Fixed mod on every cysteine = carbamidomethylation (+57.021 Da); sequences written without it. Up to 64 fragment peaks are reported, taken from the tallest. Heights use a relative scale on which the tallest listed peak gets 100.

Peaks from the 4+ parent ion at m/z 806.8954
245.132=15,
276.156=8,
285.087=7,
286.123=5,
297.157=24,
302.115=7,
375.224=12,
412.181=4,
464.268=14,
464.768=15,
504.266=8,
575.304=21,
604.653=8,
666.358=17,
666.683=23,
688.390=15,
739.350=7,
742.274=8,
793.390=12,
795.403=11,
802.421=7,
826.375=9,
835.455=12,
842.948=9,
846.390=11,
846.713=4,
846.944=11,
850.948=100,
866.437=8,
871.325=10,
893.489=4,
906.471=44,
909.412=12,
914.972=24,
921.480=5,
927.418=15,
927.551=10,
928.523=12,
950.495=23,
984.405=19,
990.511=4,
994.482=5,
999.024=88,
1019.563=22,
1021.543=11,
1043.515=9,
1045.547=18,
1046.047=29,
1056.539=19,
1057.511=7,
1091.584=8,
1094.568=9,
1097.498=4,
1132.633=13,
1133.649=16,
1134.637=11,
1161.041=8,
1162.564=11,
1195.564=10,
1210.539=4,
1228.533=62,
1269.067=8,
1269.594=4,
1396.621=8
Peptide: MLIEHDSTWDPAQPPRDLTDAFLAEVEK - very strong, 99%
Formula: C143H218N36O47S | Calculated mass: 3223.5496 Da | Explained intensity: 60% | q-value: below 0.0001 | Source protein: Cytochrome P450 (Cyp2d26, A0A0R4IZY2) | Location: 257-284 | Precursor neutral mass: 3223.552 Da
Explained peaks:
245.132=15 = b2,
276.156=8 = y2,
285.087=7 = ?,
286.123=5 = ?,
297.157=24 = internal PAQ,
302.115=7 = internal WD,
375.224=12 = y3,
412.181=4 = internal DPAQ,
464.268=14 = ?,
464.768=15 = ?,
504.266=8 = y4,
575.304=21 = y5,
604.653=8 = ?,
666.358=17 = y18^3+,
666.683=23 = ?,
688.390=15 = y6,
739.350=7 = b6,
742.274=8 = ?,
793.390=12 = ?,
795.403=11 = ?,
802.421=7 = y14^2+,
826.375=9 = b7,
835.455=12 = y7,
842.948=9 = ?,
846.390=11 = b22^3+,
846.713=4 = ?,
846.944=11 = ?,
850.948=100 = y15^2+,
866.437=8 = ?,
871.325=10 = ?,
893.489=4 = ?,
906.471=44 = y16-17^2+,
909.412=12 = b8-18,
914.972=24 = y16^2+,
921.480=5 = ?,
927.418=15 = b8,
927.551=10 = ?,
928.523=12 = ?,
950.495=23 = y17^2+,
984.405=19 = ?,
990.511=4 = y18-17^2+,
994.482=5 = ?,
999.024=88 = y18^2+,
1019.563=22 = ?,
1021.543=11 = ?,
1043.515=9 = ?,
1045.547=18 = ?,
1046.047=29 = ?,
1056.539=19 = y19^2+,
1057.511=7 = ?,
1091.584=8 = ?,
1094.568=9 = ?,
1097.498=4 = ?,
1132.633=13 = ?,
1133.649=16 = ?,
1134.637=11 = ?,
1161.041=8 = ?,
1162.564=11 = ?,
1195.564=10 = b21^2+,
1210.539=4 = b10-18,
1228.533=62 = b10,
1269.067=8 = ?,
1269.594=4 = ?,
1396.621=8 = b12

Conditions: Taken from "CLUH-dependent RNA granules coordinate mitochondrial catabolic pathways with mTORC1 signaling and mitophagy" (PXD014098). The sample originates from Mus musculus. Sample conditions: material: primary hepatocytes; genotype: liver-specific Cluh knockout. Digestion enzyme: trypsin. Instrument: Q Exactive, HCD.